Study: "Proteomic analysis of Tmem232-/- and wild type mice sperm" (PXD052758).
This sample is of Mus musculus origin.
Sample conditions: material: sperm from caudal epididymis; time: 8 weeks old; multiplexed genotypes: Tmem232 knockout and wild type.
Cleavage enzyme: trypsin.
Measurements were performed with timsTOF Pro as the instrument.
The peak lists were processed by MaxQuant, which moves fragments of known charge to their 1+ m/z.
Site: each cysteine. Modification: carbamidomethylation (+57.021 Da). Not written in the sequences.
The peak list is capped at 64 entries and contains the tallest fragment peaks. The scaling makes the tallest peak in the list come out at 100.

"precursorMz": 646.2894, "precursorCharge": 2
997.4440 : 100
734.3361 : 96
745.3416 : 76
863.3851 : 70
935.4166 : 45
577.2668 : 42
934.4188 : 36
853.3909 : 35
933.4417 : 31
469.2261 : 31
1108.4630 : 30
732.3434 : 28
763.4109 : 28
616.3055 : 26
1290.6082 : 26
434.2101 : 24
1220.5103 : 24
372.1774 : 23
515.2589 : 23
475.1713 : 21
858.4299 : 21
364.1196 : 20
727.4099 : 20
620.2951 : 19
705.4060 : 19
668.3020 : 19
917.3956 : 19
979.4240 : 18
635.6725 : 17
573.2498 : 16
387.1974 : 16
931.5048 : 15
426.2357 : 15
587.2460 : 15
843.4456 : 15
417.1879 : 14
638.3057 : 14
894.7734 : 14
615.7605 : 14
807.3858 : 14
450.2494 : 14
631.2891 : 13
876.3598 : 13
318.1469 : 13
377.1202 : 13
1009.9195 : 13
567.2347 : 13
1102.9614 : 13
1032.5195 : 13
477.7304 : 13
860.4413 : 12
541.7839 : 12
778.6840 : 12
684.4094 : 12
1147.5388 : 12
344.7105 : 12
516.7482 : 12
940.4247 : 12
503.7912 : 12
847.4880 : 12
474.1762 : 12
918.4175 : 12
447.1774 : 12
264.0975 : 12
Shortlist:
  EDLAENWCVR - confident, 99%
Monoisotopic mass: 1290.5663 Da
Precursor error: -1.6 ppm
Matched intensity: 20%
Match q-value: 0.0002
Protein match: Chitobiosyldiphosphodolichol beta-mannosyltransferase (Alg1, Q921Q3)
Organism: Mus musculus
Measured neutral mass: 1290.564 Da
Annotation:
| m/z | ion |
|---|---|
| 734.3361 | y5 |
| 863.3851 | y6 |
| 934.4188 | y7 |
| 434.2101 | y3 |
| 620.2951 | y4 |
| 917.3956 | y7-NH3 |
| 573.2498 | y9-NH3++ |
| 417.1879 | y3-NH3 |